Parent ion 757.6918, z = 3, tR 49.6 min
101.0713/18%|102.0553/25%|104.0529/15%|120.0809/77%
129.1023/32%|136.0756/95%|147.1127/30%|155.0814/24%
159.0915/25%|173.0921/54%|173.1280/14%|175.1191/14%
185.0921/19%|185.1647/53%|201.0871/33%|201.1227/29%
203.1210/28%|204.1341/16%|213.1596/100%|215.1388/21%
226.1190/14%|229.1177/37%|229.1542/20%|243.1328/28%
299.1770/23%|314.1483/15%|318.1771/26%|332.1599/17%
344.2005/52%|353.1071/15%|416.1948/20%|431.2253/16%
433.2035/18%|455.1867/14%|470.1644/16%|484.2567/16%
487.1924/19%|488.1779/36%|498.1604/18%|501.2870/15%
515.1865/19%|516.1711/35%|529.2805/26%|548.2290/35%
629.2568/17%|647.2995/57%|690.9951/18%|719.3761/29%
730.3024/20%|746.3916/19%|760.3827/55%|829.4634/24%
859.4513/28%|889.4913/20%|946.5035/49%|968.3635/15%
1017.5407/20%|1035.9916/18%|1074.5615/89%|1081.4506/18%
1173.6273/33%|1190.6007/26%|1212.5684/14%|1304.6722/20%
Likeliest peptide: AEPGANDQYLPSFVIVDDNGK with a sodium ion in place of a proton (+21.982 Da) (unlocalised)
Chance of being right: 90%
Source protein: Probable 2,3-bisphosphoglycerate-independent phosphoglycerate mutase 2 (PGM2, Q9M9K1) | Residues: 250-270 | Protein's organism: Arabidopsis thaliana
Peak annotations: y1 = 147.1127, y2 = 204.1341, y3 = 318.1771, y4 = 433.2035, y5 = 548.2290, y6 = 647.2995, y7 = 760.3827, y8 = 859.4513, y11 = 1190.6007, y19++ = 1035.9916, y19+++ = 690.9951, b2 = 201.0871, b9 = 968.3635, b10 = 1081.4506, y1-H2O = 129.1023, a2 = 173.0921, internal PGA = 226.1190, internal PSF-H2O = 314.1483, internal PSF = 332.1599, internal PSFV = 431.2253, imm Q = 101.0713, imm E = 102.0553, imm F = 120.0809, imm Y = 136.0756

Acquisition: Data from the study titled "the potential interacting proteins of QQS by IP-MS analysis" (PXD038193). Sample organism: Arabidopsis thaliana. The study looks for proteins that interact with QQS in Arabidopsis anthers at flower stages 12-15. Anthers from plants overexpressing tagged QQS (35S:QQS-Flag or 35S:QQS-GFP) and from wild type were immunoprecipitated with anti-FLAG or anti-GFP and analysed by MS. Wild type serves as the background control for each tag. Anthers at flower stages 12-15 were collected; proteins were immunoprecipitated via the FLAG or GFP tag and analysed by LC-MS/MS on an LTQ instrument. Sample conditions: material: anthers; time: flower stage 12-15; genotype: wild type; extract: anti-FLAG immunoprecipitation. Digestion of the proteins employed trypsin. Instrument and fragmentation method: LTQ, HCD.